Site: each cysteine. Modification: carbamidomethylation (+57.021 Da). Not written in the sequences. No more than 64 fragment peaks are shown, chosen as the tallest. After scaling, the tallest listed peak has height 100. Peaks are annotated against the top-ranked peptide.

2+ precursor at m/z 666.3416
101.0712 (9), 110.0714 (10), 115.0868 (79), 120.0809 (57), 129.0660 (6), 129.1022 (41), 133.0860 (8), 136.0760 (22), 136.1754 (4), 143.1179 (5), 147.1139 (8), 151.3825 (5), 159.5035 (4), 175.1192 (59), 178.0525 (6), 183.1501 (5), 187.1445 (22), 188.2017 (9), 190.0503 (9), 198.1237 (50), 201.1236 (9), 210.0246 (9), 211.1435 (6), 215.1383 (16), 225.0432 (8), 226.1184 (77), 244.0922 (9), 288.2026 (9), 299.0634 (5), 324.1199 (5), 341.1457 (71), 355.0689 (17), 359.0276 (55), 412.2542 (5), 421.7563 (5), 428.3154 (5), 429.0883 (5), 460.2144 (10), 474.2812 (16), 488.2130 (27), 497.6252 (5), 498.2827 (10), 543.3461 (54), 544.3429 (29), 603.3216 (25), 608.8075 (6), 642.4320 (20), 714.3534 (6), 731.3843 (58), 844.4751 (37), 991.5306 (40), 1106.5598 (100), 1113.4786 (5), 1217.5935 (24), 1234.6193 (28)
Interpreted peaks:
* 101.0712 = Imm-Q
* 120.0809 = Imm-F
* 175.1192 = y1
* 198.1237 = a2
* 226.1184 = b2
* 244.0922 = internal QD
* 288.2026 = y2
* 324.1199 = b3-NH3
* 341.1457 = b3
* 474.2812 = y3
* 488.2130 = b4
* 603.3216 = y4
* 608.8075 = y9-H2O^2
* 714.3534 = y5-NH3
* 731.3843 = y5
* 844.4751 = y6
* 991.5306 = y7
* 1106.5598 = y8
* 1217.5935 = y9-NH3
* 1234.6193 = y9
Candidates: {"PQDFIQEWLR": "99%"}
PTMs: none
Elemental formula: C62H90N16O17
Explained intensity: 58%
Source protein: SWI/SNF-related matrix-associated actin-dependent regulator of chromatin subfamily D member 2 (SMARCD2, Q92925)
Residues: 464-473
Species: Homo sapiens

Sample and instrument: This sample is of Homo sapiens origin. The sample: material: colon tissue; method: LC-MS/MS, Q Exactive HF. How were the ions fragmented? By HCD.